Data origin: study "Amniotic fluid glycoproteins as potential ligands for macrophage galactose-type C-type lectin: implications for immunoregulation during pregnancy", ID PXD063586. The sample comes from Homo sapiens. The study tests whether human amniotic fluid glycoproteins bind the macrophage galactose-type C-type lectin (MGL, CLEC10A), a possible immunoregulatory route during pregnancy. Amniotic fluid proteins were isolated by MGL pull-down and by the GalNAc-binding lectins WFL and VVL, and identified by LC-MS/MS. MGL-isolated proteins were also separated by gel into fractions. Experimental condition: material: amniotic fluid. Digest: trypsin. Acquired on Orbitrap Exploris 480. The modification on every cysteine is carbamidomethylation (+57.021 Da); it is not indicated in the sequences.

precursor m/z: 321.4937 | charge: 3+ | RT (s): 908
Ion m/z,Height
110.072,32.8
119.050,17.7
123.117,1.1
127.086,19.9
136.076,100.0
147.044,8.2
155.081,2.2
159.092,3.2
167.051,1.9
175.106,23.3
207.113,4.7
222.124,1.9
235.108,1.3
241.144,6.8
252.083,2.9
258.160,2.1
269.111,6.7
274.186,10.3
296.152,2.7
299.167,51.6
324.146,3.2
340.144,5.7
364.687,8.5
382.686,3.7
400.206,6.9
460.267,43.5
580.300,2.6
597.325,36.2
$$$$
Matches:
  YAMHWVR, confident
Calculated mass: 961.4592 Da
Mass error: +0.0 ppm
Matched intensity: 77%
Bonds covered: 5 of 6
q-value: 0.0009
Precursor neutral mass: 961.459 Da
Peptide ends: one end was not made by the enzyme
Labelled peaks:
mz,ion
110.07,immonium H
136.08,immonium Y
159.09,immonium W
207.11,a2+
222.12,y3-NH3++
235.11,b2+
274.19,y2+
296.15,internal HW-CO
299.17,y4++
324.15,internal HW
340.14,internal AMH
364.69,y5++
400.21,y6++
460.27,y3+
580.30,y4-NH3+
597.33,y4+